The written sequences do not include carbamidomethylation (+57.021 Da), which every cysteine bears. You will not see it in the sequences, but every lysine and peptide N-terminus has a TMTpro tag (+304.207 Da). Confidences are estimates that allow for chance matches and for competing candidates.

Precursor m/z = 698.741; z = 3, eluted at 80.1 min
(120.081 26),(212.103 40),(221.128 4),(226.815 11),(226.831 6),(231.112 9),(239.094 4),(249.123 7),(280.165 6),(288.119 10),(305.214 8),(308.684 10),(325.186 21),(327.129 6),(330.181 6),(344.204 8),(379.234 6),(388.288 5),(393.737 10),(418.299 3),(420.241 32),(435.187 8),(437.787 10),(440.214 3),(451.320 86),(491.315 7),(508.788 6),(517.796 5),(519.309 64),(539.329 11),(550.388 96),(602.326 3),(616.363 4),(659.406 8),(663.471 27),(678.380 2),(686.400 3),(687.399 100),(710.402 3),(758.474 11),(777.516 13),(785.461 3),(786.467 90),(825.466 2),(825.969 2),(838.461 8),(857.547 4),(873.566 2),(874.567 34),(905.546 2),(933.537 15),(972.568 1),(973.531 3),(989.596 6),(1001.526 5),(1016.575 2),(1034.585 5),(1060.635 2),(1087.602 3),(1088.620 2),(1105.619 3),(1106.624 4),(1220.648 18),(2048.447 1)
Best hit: DVPAVFTADPNIVK (near certain)
Mods: only the fixed ones | Molecular formula: C84[13C]14H158N18[15N]4O27 | Intensity explained: 85% | Bond coverage: 13 of 13 | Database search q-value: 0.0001 | Precursor neutral mass: 2093.201 Da | Residues the ladder does not order: none
Interpreted peaks:
mz,ion
451.320,y1
550.388,y2
663.471,y3
777.516,y4
874.567,y5
437.787,y5++
989.596,y6
1060.635,y7
420.241,b1
519.309,b2
616.363,b3
687.399,b4
786.467,b5
933.537,b6
1034.585,b7
1105.619,b8
1220.648,b9
857.547,y5-NH3
972.568,y6-NH3
1016.575,b7-H2O
1087.602,b8-H2O
491.315,a2
659.406,a4
758.474,a5
905.546,a6
212.103,internal PN
221.128,internal FT-CO
231.112,internal FT-H2O
249.123,internal FT
288.119,internal TAD
325.186,internal PNI
327.129,internal DPN
435.187,internal FTAD
440.214,internal DPNI
120.081,immonium F
305.214,tag ion
1106.624,b8 isotope

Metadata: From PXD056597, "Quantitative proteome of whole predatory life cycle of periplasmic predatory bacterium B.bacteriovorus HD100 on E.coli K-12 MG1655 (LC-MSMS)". Sample: Bdellovibrio bacteriovorus HD100. Recorded for this sample: strain: HD100 and K-12 MG1655; material: cell pellet; genotype: wild type; medium: Ca/HEPES buffer. Proteins were subjected to digestion with trypsin. The measurements were made on Orbitrap Fusion Lumos.